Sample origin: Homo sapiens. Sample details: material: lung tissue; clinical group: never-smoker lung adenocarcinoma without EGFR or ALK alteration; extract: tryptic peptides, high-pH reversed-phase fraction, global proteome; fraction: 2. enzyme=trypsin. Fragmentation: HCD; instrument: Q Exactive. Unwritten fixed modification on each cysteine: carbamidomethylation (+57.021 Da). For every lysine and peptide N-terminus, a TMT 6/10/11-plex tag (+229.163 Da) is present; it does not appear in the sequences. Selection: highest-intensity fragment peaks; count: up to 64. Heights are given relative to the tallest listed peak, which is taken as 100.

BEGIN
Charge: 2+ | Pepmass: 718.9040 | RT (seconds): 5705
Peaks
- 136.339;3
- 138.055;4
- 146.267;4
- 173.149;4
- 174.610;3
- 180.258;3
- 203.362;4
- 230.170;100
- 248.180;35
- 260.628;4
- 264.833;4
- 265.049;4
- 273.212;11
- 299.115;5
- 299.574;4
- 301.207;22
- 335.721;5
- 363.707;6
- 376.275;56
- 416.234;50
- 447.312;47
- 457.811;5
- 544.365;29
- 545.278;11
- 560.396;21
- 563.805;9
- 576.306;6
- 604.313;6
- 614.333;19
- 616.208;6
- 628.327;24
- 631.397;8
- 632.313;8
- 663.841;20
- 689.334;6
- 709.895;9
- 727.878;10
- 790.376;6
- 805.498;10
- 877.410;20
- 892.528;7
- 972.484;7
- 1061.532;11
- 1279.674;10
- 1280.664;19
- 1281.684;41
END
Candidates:
* ADESTGSIAK, probability 99%
Monoisotopic mass: 1435.7924 Da
Mass error: +0.7 ppm
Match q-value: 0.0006
Protein: Fructose-bisphosphate aldolase A (ALDOA, P04075)
Location: 33-42
Organism: Homo sapiens
Neutral mass: 1435.793 Da
Order not shown by the fragments: T5-G6
Annotated peaks: 230.170 -> whole tag, 273.212 -> a1, 301.207 -> b1, 376.275 -> y1, 416.234 -> b2, 447.312 -> y2, 545.278 -> b3, 560.396 -> y3, 604.313 -> a4, 632.313 -> b4, 709.895 -> precursor-H2O²⁺, 790.376 -> b6, 805.498 -> y6, 877.410 -> b7, 892.528 -> y7, 972.484 -> b8-H2O, 1061.532 -> b9